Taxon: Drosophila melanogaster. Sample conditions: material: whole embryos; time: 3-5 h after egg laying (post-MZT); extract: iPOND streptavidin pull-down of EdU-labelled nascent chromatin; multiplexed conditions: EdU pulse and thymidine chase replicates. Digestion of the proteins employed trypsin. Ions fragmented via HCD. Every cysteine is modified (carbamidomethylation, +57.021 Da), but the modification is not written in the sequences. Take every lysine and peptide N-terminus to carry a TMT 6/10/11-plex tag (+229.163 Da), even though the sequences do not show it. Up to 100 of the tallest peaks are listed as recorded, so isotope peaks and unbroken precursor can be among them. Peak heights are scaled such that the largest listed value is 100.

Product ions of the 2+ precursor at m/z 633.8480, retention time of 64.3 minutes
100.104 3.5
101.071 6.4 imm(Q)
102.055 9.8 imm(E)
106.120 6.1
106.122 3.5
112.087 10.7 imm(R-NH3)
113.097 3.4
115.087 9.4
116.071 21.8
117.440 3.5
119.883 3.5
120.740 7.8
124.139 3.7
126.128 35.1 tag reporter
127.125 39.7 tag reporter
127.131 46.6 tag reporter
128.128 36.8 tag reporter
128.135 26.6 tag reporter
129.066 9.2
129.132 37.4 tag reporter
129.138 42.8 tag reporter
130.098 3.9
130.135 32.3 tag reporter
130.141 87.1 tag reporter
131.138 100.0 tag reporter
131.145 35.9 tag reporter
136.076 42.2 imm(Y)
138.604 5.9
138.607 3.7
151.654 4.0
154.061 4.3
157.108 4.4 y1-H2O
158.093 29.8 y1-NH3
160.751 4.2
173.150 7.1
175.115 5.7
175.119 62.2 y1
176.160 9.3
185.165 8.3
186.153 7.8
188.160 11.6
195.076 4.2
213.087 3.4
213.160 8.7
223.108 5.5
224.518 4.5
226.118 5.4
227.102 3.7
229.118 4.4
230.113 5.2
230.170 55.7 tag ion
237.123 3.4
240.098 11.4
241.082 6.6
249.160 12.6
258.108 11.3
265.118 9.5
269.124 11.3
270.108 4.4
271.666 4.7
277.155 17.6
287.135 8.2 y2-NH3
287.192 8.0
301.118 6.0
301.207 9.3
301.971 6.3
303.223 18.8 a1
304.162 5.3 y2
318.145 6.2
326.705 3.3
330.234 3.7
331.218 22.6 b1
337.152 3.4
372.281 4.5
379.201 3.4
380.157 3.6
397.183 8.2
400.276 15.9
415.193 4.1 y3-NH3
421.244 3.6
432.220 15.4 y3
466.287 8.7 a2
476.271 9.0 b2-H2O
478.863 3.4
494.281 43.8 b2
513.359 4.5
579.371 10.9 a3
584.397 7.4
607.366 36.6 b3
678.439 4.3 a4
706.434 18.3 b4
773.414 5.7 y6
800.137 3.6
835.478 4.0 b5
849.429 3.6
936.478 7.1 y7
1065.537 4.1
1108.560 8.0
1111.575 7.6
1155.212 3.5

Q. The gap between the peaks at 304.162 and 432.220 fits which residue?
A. Here the gap is 128.058, a match for glutamine (Q) with its residue mass of 128.059.

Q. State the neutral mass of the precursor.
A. Subtract 1.00728 from the m/z and multiply the result by 2: 1265.681 Da.

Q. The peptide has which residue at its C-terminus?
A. That is arginine (R).

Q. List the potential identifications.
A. TYLVEQER
ID confidence: 99%

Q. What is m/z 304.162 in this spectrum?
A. The peak at m/z 304.162 comes from y2, that is, the last 2 residues (ER), charge 1+.

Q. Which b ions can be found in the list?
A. b1, b2, b3, b4 and b5.